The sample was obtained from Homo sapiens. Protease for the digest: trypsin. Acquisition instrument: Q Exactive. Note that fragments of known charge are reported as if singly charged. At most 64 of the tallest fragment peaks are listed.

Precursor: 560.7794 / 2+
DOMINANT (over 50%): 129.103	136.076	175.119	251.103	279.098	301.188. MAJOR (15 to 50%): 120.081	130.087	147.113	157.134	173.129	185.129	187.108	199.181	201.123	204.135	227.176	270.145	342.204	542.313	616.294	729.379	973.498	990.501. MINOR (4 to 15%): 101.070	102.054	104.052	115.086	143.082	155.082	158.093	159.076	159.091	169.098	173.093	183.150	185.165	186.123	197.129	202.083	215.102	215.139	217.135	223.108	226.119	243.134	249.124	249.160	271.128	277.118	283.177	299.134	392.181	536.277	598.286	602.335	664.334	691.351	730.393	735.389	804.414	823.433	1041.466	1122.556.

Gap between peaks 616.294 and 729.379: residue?
Peak-to-peak difference 113.085; matches leucine or isoleucine (L/I), residue mass 113.084.

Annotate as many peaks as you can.
102.05 immonium E
129.10 y1-H2O
130.09 y1-NH3
136.08 immonium Y
147.11 y1
186.12 y2-H2O
187.11 y2-NH3
204.14 y2
251.10 a2
279.10 b2
283.18 y3-H2O
301.19 y3
392.18 b3
598.29 y6-H2O
616.29 y6
729.38 y7

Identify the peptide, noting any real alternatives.
  DYILEGEPGK (confidence 0.99)

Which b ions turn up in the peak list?
b2 and b3.

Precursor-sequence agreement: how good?
The calculated m/z comes out at 560.7797, for an error of -0.5 ppm.

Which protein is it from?
Signal recognition particle subunit SRP68 (SRP68, Q9UHB9), residues 363 to 372.

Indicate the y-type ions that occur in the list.
y1, y2, y3, y6 and y7.